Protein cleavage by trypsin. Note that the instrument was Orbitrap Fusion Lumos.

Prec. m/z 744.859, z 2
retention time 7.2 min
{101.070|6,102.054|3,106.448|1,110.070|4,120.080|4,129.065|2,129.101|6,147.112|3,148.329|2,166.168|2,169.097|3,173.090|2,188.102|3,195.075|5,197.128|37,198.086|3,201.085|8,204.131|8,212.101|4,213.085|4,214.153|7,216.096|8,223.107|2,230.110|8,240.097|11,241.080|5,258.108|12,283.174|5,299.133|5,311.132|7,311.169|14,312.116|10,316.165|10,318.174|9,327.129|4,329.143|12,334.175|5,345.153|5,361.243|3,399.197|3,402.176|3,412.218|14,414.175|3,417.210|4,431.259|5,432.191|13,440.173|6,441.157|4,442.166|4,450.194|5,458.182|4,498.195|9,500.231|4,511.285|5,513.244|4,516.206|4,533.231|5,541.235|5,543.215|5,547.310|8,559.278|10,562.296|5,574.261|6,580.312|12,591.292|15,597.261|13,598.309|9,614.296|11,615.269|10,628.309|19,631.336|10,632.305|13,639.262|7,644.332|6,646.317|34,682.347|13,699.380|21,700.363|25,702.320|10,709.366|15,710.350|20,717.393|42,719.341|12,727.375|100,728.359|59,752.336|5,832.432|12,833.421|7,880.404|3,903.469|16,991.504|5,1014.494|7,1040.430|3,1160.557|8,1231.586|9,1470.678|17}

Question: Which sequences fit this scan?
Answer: {"QEAEQAIQC(cam)LNGK": "99%"}

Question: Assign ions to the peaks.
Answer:
101.070	a1
102.054	imm(E)
129.101	y1-18
147.112	y1
204.131	y2
230.110	a2
240.097	b2-18
241.080	b2-17
258.108	b2
311.132	b3-18
312.116	b3-17
318.174	y3
329.143	b3
402.176	int IQC(cam)
431.259	y4
440.173	b4-18
441.157	b4-17
458.182	b4
574.261	y5-17
591.292	y5
639.262	b6-18
702.320	y6-17
719.341	y6
832.432	y7
880.404	b8-18
903.469	y8
1014.494	y9-17
1040.430	b9-18
1160.557	y10
1231.586	y11

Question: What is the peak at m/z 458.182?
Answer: The ion b4 gives the peak at m/z 458.182; it corresponds to the first 4 residues (QEAE), charge 1+.